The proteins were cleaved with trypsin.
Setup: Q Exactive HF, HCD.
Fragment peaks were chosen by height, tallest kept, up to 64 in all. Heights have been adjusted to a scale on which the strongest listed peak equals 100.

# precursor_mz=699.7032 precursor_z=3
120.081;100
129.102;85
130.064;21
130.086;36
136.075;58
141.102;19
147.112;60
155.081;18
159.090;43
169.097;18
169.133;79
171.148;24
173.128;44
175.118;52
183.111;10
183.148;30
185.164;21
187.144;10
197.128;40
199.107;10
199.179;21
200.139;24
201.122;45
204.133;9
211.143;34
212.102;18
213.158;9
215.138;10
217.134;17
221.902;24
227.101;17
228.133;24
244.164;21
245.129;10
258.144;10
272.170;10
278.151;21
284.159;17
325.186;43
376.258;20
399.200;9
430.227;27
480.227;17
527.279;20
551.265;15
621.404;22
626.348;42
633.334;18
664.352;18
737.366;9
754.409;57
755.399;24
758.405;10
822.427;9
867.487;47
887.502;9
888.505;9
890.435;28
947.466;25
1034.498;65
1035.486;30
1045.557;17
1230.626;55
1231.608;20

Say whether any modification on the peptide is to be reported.
No, none.

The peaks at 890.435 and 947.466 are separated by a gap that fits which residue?
Gap: 57.031 | Match: glycine (G) | Residue mass: 57.021

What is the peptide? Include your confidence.
KETAPVQLPVSGPELAAMMK 0.99

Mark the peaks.
- 129.102: y1-H2O
- 1034.498: y10
- 147.112: y1
- 754.409: b7
- 1230.626: y12
- 867.487: b8
- 325.186: internal PVQ
- 626.348: b6
- 130.086: y1-NH3
- 890.435: y8
- 430.227: b4
- 947.466: y9
- 278.151: y2
- 527.279: b5
- 664.352: y6
- 284.159: internal PVS
- 480.227: y4
- 551.265: y5
- 258.144: b2